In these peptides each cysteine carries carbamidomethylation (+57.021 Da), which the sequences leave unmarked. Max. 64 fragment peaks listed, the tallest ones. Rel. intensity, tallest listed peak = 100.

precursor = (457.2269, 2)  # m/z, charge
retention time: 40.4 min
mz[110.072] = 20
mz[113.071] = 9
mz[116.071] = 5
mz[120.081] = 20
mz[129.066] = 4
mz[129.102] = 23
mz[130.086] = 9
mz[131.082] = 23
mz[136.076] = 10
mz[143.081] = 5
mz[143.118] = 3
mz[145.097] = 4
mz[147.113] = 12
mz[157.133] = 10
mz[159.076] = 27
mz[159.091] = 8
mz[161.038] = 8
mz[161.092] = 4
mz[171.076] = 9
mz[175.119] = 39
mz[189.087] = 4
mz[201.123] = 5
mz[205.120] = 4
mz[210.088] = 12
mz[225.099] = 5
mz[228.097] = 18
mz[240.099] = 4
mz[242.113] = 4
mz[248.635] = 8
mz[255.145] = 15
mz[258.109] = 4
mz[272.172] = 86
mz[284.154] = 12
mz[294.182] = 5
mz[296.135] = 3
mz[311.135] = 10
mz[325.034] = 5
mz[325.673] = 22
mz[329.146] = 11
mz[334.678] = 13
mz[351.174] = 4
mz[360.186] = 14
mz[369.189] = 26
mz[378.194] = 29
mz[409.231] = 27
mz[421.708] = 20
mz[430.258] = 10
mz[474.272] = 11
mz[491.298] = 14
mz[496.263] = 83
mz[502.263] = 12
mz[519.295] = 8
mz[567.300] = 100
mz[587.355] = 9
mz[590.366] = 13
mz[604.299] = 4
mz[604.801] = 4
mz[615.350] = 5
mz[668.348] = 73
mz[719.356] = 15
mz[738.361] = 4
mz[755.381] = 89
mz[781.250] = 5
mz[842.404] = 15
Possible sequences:
* ASSTASHPR | confident, 99%
Modifications: none; Formula: C36H60N14O14; Calculated mass: 912.4413 Da; Precursor error: -2.3 ppm; Share of listed intensity explained: 71%; Backbone bonds with an ion: 8 of 8; Source protein: Carbohydrate sulfotransferase 6 (CHST6, Q9GZX3)
Interpreted peaks: 567.30 -> y5, 755.38 -> y7, 272.17 -> y2, 496.26 -> y4, 668.35 -> y6, 175.12 -> y1, 378.19 -> y7^2, 159.08 -> b2, 409.23 -> y3, 369.19 -> y7-H2O^2, 131.08 -> a2, 325.67 -> y6-H2O^2, 110.07 -> imm. H, 421.71 -> y8^2, 228.10 -> b3-H2O, 255.15 -> y2-NH3, 842.40 -> y8, 334.68 -> y6^2, 284.15 -> y5^2, 329.15 -> b4-H2O, 171.08 -> int(ST-H2O), 248.64 -> y4^2, 225.10 -> int(SH), 189.09 -> int(ST), 161.09 -> int(ST-CO), 296.14 -> int(ASH)

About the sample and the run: The sample material stems from Homo sapiens. Ions fragmented via HCD.